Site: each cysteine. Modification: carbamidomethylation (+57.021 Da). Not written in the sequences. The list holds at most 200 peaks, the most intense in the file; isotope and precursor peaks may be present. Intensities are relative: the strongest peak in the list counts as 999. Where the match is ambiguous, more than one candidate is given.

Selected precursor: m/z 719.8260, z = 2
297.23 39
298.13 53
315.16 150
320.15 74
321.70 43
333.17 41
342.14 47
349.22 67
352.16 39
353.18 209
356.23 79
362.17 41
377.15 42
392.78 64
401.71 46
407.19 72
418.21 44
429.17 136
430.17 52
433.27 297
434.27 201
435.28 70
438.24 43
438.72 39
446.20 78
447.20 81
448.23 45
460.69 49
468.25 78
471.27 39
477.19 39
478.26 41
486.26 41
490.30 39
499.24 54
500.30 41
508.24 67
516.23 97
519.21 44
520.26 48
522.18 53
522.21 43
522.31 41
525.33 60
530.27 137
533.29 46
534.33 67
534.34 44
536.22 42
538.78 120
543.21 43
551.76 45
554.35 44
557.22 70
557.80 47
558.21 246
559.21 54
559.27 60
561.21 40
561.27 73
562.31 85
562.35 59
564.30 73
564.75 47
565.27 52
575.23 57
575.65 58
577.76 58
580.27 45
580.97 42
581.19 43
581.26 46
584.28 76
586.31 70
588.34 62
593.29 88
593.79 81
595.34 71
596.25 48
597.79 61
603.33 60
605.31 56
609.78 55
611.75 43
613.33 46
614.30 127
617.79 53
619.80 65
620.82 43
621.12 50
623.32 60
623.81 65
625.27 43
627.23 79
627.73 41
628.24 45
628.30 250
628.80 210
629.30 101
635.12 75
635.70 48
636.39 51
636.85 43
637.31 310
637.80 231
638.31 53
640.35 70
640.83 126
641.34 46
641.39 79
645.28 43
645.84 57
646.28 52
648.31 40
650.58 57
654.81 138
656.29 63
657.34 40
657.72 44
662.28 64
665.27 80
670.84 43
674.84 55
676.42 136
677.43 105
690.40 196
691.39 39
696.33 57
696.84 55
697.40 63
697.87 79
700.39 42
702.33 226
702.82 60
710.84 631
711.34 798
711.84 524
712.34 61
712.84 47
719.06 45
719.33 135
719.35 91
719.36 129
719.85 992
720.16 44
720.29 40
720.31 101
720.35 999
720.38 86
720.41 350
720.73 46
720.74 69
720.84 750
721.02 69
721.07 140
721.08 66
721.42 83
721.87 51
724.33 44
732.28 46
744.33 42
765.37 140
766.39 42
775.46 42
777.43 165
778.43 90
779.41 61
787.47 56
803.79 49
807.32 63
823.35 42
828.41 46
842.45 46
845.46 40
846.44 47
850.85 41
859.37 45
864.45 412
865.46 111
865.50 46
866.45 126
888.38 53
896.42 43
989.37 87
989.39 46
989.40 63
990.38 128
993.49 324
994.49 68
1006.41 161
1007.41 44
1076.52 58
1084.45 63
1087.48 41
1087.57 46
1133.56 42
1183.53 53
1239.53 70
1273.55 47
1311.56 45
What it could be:
* QADMESSKEPGLF [0.99]
PTMs: none
Chemical formula: C61H95N15O23S
Precursor error: -5.0 ppm
Share of listed intensity explained: 22%
Backbone bonds with an ion: 9 of 12
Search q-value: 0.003
From protein: Guanylate kinase (GUK1, Q16774)
Position in protein: 153-165
Peptide ends: one end was not made by the enzyme
Order not shown by the fragments: Q1-A2, P10-L12
Peaks accounted for: 710.84 is p-H2O^2+; 864.45 is y8; 993.49 is y9; 637.31 is b12^2+; 433.27 is y4; 558.21 is b5-NH3; 690.40 is y6; 777.43 is y7; 1006.41 is b9; 315.16 is b3; 429.17 is b4-NH3; 865.46 is y8 iso1; 778.43 is y7 iso1; 989.37 is b9-NH3; 562.31 is y5; 446.20 is b4; 1239.53 is y11; 557.22 is b5-H2O; 994.49 is y9 iso1; 662.28 is b6; 575.23 is b5; 559.21 is b5-NH3 iso1; 298.13 is b3-NH3; 430.17 is b4-NH3 iso1; 846.44 is y8-H2O; 1273.55 is b12; 732.28 is b7-NH3; 859.37 is b8-H2O; 418.21 is a4; 1007.41 is b9 iso1; 691.39 is y6 iso1

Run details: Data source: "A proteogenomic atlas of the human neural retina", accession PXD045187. The sample was taken from Homo sapiens. Sample details: material: neural retina; clinical group: healthy (no visual impairment). Proteolysis was carried out with chymotrypsin. Data were collected on timsTOF Pro 2. MS2 resolution: low (0.5 m/z tolerance).